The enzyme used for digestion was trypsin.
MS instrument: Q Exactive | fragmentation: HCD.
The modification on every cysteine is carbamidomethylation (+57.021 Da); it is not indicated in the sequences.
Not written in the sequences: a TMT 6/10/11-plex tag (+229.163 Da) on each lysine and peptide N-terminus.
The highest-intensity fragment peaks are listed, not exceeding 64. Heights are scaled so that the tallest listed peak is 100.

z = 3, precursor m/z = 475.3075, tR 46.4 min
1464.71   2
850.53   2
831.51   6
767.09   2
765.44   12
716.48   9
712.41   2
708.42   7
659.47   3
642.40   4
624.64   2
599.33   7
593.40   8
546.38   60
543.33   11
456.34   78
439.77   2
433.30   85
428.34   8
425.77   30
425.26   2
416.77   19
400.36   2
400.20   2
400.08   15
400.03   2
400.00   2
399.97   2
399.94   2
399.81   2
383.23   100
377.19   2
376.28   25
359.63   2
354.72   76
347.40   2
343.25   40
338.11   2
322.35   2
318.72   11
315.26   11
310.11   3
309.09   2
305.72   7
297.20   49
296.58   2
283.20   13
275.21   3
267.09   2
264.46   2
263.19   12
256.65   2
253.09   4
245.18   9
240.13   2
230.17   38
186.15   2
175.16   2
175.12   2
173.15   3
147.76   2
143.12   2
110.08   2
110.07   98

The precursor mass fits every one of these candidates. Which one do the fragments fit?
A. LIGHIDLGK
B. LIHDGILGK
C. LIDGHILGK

Choice B (LIHDGILGK).

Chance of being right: 99%
What each peak is: 383.23 is b5(2+) | 110.07 is imm(H) | 433.30 is y2 | 456.34 is b2 | 354.72 is b4(2+) | 546.38 is y3 | 297.20 is b3(2+) | 343.25 is b1 | 230.17 is whole tag | 376.28 is y1 | 765.44 is b5 | 315.26 is a1 | 716.48 is y5 | 428.34 is a2 | 593.40 is b3 | 708.42 is b4 | 831.51 is y6 | 253.09 is HD internal | 659.47 is y4 | 310.11 is HDG internal | 439.77 is b6(2+)